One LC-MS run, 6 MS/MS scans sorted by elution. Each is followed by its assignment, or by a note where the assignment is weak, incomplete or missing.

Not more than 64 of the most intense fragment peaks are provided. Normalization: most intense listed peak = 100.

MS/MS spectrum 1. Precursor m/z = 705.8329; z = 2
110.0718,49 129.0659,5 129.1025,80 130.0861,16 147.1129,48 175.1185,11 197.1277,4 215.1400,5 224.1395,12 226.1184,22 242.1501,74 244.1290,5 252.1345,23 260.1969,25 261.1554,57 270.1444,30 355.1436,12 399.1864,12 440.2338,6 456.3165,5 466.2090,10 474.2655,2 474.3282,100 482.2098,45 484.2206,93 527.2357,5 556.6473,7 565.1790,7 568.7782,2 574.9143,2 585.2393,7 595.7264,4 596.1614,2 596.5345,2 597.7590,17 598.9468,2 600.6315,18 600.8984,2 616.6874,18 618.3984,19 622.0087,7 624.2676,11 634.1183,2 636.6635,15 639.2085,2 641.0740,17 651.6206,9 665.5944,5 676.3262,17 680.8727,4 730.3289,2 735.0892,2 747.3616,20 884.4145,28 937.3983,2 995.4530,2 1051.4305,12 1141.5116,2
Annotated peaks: 110.0718 H immonium, 129.0659 a1, 129.1025 y1-H2O, 130.0861 y1-NH3, 147.1129 y1, 242.1501 a2, 244.1290 y2-NH3, 252.1345 b2-H2O, 261.1554 y2, 270.1444 b2, 399.1864 b3, 474.2655 y4, 527.2357 b4, 624.2676 b11-NH3²⁺, 676.3262 y6, 730.3289 y7-NH3, 747.3616 y7, 884.4145 y8, 937.3983 b8, 995.4530 y9-NH3, 1051.4305 b9, 1141.5116 y10
Sequences that fit:
1. [+42.0106]-NIEQHASDNVNK, 90%
Modifications: acetylation on the N-terminus; Error: -1.6 ppm; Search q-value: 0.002

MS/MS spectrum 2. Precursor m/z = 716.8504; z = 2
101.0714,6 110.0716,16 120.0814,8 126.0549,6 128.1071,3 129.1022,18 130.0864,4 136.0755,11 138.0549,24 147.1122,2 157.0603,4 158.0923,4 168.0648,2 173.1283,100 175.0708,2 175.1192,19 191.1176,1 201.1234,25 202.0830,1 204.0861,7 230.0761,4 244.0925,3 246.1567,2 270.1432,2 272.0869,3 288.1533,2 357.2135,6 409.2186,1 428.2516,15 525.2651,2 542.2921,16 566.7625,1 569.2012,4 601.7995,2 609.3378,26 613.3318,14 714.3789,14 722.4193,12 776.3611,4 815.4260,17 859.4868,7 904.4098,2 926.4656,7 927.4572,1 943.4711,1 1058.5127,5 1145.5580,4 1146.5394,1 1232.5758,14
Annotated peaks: 101.0714 Q immonium, 129.1022 y1-H2O, 130.0864 y1-NH3, 147.1122 y1, 157.0603 int(SS-H2O), 173.1283 a2, 175.0708 int(SS), 201.1234 b2, 244.0925 int(DQ), 270.1432 b3-H2O, 288.1533 b3, 357.2135 y3, 428.2516 y4, 525.2651 y5-NH3, 542.2921 y5, 613.3318 y6, 714.3789 y7, 815.4260 y8, 926.4656 y9-NH3, 1058.5127 y10, 1145.5580 y11, 1232.5758 y12
Sequences that fit:
1. SISSDQTTANAN[-17.0265]IK, 70%
2. something else, 30%

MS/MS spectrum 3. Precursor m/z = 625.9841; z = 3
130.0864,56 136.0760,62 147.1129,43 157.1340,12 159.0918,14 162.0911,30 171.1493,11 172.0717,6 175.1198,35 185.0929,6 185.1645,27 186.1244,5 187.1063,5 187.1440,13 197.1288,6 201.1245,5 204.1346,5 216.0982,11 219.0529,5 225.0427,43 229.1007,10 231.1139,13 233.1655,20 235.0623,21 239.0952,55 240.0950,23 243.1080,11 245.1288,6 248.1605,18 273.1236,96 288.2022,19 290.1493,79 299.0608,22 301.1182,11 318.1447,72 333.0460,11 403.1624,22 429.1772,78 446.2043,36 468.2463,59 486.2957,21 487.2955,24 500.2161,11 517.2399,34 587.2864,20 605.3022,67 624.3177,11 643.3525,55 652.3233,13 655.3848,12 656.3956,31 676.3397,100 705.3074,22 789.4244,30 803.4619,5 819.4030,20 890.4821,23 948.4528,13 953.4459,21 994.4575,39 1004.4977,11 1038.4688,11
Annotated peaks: 130.0864 y1-NH3, 136.0760 Y immonium, 147.1129 y1, 172.0717 int(GGG), 216.0982 int(NT), 243.1080 int(GAN), 248.1605 y2, 290.1493 a2, 301.1182 b2-NH3, 318.1447 b2, 429.1772 b3-NH3, 446.2043 b3, 468.2463 y4, 500.2161 b4-NH3, 517.2399 b4, 587.2864 y5-H2O, 605.3022 y5, 676.3397 y6, 789.4244 y7, 890.4821 y8
Sequences that fit:
1. [+26.0157]-QYQALGGGANTIAHGYTK, 90%
Modifications: an acetaldehyde adduct on the N-terminus; Error: +1.6 ppm; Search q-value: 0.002

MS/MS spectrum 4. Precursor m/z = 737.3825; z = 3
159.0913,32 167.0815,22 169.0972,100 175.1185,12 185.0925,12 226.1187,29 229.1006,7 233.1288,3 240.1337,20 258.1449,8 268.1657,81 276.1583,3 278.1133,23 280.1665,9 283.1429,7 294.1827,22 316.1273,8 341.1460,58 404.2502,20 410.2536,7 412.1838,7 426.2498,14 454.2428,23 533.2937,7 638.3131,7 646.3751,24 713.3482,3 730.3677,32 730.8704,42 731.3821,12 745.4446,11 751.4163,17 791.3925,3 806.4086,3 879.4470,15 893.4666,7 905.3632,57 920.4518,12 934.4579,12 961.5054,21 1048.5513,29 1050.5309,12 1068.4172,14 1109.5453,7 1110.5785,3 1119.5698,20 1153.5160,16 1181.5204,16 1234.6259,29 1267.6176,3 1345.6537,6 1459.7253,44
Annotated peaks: 159.0913 W immonium, 167.0815 int(PS-H2O), 169.0972 b2, 185.0925 int(PS), 226.1187 int(PQ), 258.1449 y2-H2O, 268.1657 b3, 276.1583 y2, 341.1460 int(PQD), 404.2502 y3, 412.1838 int(PQDA), 426.2498 a4, 454.2428 b4, 533.2937 y4, 638.3131 int(PSLPQD), 646.3751 y5, 730.3677 y13²⁺, 730.8704 y13²⁺+i, 731.3821 precursor-H2O³⁺, 745.4446 y6, 751.4163 b7, 1048.5513 y9, 1234.6259 y11, 1345.6537 y12-NH3, 1459.7253 y13
Sequences that fit:
1. PAVWPSLPQDASSEVLEKEK, 99%
Modifications: none; Error: -0.4 ppm; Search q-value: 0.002

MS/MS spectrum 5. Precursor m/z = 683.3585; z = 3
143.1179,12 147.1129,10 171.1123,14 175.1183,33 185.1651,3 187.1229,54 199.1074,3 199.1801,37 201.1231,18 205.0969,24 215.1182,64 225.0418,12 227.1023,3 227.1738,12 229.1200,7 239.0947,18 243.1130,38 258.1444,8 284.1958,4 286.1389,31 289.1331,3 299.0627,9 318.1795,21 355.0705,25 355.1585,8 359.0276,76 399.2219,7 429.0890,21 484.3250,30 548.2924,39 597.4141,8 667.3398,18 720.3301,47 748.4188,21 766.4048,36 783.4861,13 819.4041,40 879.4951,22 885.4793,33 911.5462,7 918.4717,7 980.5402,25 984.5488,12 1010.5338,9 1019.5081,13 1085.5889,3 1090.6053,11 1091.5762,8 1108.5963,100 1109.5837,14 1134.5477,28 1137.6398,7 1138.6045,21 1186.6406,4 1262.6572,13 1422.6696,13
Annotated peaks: 175.1183 y1, 199.1801 a2, 227.1738 b2, 284.1958 b3, 286.1389 int(GLD), 399.2219 int(LGLD), 548.2924 y4, 720.3301 y6, 819.4041 y7, 918.4717 y8, 1010.5338 b9-H2O, 1019.5081 y9, 1134.5477 y10, 1262.6572 y11, 1422.6696 y12
Sequences that fit:
1. ILGLDIC[+57.0215]KDTVVGDEMIR as its M+1 isotope, 99%
Modifications: carbamidomethylation on C7; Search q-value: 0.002

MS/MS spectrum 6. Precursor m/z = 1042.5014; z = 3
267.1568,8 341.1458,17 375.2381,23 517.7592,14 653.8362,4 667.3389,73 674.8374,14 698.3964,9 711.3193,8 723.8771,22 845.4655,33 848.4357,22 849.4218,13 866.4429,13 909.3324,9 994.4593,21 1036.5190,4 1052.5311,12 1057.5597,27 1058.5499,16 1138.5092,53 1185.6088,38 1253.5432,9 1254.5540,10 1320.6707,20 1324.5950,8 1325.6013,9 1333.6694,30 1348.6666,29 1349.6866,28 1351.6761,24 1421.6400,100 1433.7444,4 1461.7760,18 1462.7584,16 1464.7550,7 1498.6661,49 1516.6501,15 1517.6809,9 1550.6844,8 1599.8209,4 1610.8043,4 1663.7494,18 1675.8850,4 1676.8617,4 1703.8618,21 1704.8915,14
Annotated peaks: 341.1458 int(PDQ), 375.2381 y3, 674.8374 b10²⁺, 698.3964 b5, 711.3193 y14²⁺, 845.4655 b6, 994.4593 y9, 1057.5597 b8, 1138.5092 y11, 1185.6088 b9, 1253.5432 y12, 1254.5540 y12+i, 1320.6707 a10, 1324.5950 y13, 1325.6013 y13+i, 1348.6666 b10, 1421.6400 y14, 1461.7760 b11, 1550.6844 y15, 1663.7494 y16, 1675.8850 a13, 1703.8618 b13
Sequences that fit:
1. LRLWEFPDQYIIEPADGSGSSC[+57.0215]LDISR as its M+1 isotope, 80%
2. something else, 20%

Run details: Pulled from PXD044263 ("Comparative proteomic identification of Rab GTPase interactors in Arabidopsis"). Source organism: Arabidopsis thaliana. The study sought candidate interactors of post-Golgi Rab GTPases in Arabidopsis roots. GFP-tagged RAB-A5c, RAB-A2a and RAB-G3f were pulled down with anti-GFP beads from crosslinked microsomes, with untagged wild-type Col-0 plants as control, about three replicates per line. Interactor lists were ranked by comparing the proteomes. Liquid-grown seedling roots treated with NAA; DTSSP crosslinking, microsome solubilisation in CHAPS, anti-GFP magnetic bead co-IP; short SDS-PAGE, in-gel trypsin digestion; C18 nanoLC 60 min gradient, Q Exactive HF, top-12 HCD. Sample conditions: strain: Col-0; material: roots; treatment: naphthyl acetic acid; dose: 5 µM; time: 3 days after treatment (17 days growth); medium: 0.3x Murashige and Skoog, 1% sucrose, liquid; extract: anti-GFP co-immunoprecipitation of crosslinked microsomes. Protein digestion was performed with trypsin.